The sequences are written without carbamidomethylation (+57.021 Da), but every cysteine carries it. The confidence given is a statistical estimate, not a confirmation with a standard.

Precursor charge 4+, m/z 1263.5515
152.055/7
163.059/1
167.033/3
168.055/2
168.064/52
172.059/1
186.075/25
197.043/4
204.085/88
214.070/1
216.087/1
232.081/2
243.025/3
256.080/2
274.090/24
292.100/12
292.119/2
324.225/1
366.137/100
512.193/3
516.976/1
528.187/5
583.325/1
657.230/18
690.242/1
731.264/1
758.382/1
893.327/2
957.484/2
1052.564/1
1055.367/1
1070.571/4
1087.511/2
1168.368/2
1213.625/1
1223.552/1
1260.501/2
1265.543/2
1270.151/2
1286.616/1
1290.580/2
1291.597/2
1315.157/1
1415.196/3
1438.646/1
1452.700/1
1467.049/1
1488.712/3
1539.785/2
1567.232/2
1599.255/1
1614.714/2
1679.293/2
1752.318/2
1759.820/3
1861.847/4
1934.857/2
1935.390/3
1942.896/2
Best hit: no reliable match
Measured neutral mass: 5050.177 Da

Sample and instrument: The proteins were cleaved with trypsin. Dissociation method: HCD.